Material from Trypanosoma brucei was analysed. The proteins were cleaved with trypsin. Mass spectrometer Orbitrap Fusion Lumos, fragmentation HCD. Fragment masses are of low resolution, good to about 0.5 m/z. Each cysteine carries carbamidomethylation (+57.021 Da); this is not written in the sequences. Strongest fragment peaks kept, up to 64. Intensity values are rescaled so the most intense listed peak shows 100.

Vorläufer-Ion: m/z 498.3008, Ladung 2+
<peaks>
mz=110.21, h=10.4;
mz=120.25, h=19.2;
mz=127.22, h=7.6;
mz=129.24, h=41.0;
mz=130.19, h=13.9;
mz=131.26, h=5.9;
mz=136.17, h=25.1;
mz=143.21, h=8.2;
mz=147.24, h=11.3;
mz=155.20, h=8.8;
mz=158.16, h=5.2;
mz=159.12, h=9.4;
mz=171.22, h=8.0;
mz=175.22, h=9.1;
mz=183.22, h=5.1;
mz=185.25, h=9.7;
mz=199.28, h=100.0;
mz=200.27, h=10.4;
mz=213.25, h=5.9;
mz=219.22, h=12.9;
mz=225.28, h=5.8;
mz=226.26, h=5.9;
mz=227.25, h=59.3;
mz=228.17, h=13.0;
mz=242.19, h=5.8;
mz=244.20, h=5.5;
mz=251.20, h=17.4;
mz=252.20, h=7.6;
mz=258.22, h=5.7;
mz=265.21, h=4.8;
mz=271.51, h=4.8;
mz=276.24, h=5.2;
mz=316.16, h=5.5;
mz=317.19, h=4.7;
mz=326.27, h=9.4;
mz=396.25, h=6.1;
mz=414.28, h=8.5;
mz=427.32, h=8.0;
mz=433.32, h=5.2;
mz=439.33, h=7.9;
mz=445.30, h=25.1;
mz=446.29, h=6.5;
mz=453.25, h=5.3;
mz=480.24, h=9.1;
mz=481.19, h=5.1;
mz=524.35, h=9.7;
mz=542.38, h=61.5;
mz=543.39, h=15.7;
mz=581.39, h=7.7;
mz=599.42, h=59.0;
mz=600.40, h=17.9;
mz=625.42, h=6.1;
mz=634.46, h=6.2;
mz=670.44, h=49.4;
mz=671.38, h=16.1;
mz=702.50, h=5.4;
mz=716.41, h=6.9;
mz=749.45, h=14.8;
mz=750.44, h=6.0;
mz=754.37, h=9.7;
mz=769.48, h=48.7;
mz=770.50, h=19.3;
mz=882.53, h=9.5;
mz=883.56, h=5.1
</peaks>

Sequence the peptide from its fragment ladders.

Given a precursor m/z of 498.3008 and a charge of 2+, the neutral mass equals 994.587 Da.

The y ions, taken from the C-terminus, build up from water plus a proton (19.018):
y1 147.24: +128.22 = K/Q
y 445.30: +298.06 = residues not identified by this step
y 542.38: +97.08 = P
y 599.42: +57.04 = G
y 670.44: +71.02 = A
y 769.48: +99.04 = V
y 882.53: +113.05 = L/I
From the end of the y ladder to the whole peptide (MH+): 113.06 = L/I

The b-ion series, read from the N-terminus, with a start of 1.007 (one proton):
b2 227.25: +226.24 = a gap, perhaps E + P, or L/I + L/I
b3 326.27: +99.02 = V

That gives LLVAGP[gap 298.06](K/Q); these steps do not settle the rest. Read L as L or I.

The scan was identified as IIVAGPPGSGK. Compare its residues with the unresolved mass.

PGSG weighs 298.128, for the gap of 298.06.
The whole peptide comes to 994.581 Da, against 994.587 measured.

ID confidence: very high, 99%
Peak assignments: y1 (147.24), y5 (445.30), y6 (542.38), y7 (599.42), y8 (670.44), y9 (769.48), y10 (882.53), b2 (227.25), b3 (326.27), y1-H2O (129.24), y5-H2O (427.32), y6-H2O (524.35), y7-H2O (581.39), a2 (199.28), y5 M+1 (446.29), y6 M+1 (543.39), y7 M+1 (600.40), y8 M+1 (671.38), y9 M+1 (770.50), y10 M+1 (883.56)